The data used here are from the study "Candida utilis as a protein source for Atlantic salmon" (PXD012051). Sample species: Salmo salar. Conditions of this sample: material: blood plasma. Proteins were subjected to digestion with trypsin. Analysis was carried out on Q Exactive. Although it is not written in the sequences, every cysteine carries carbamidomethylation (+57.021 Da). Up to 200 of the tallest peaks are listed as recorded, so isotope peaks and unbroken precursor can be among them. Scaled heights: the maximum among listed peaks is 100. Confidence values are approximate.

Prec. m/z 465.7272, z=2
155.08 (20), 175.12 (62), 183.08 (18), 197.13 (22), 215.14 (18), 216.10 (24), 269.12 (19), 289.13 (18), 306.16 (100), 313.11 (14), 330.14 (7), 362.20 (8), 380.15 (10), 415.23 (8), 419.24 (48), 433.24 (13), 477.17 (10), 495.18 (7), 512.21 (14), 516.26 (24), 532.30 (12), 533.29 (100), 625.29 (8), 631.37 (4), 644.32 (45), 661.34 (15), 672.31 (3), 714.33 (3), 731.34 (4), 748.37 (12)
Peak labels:
- 175.12: y1+
- 306.16: y2+
- 419.24: y3+
- 533.29: y4+
- 661.34: y5+
- 748.37: y6+
- 183.08: b2+
- 512.21: b5+
- 625.29: b6+
- 289.13: y2-NH3+
- 516.26: y4-NH3+
- 644.32: y5-NH3+
- 731.34: y6-NH3+
- 380.15: b4-H2O+
- 495.18: b5-NH3+
- 155.08: a2+
- 216.10: internal-SQ
- 330.14: internal-SQN
Suggested sequence: (pyro)-QASQNIMR
Chance of being right: 99%
Modified residues: cyclisation to pyroglutamate on the N-terminus; Chemical formula: C37H63N13O13S; Calculated monoisotopic mass: 929.4389 Da; Explained intensity: 80%; Neutral mass: 929.440 Da